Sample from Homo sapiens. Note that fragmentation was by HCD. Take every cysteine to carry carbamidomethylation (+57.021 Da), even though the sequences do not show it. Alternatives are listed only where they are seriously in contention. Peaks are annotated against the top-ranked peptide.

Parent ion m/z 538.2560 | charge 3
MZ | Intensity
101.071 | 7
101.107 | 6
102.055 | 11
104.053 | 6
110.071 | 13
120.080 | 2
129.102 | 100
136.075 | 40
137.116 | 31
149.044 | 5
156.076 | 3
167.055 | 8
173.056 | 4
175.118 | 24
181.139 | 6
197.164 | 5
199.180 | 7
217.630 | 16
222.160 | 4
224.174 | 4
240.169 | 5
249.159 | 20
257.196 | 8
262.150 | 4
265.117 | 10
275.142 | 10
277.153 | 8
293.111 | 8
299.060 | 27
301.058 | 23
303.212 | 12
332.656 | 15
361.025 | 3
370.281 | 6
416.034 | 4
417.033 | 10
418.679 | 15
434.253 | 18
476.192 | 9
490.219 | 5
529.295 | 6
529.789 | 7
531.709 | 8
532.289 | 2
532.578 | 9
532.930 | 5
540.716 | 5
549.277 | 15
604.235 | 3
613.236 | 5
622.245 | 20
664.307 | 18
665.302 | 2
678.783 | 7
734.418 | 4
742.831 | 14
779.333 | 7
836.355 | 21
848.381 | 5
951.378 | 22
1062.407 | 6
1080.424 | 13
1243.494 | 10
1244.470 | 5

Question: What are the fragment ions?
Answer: 175.12 [y1], 303.21 [y2], 434.25 [y3], 217.63 [y3(2+)], 549.28 [y4], 275.14 [y4(2+)], 664.31 [y5], 332.66 [y5(2+)], 779.33 [y6], 836.36 [y7], 418.68 [y7(2+)], 951.38 [y8], 476.19 [y8(2+)], 1080.42 [y9], 540.72 [y9(2+)], 1243.49 [y10], 622.25 [y10(2+)], 678.78 [y11(2+)], 742.83 [y12(2+)], 257.20 [b2], 129.10 [b2(2+)], 370.28 [b3], 1062.41 [y9-H2O], 531.71 [y9-H2O(2+)], 613.24 [y10-H2O(2+)], 240.17 [b2-NH3], 101.11 [a1], 532.58 [precursor-NH3(3+)], 173.06 [internal-DG], 249.16 [internal-IY-CO], 265.12 [internal-YE-CO], 277.15 [internal-IY], 293.11 [internal-YE], 102.06 [E immonium], 104.05 [M immonium], 136.08 [Y immonium]

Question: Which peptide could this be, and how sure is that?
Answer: KKIYEDGDDDMKR, probability 0.99

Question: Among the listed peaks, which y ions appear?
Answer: y1, y2, y3, y4, y5, y6, y7, y8, y9, y10, y11 and y12.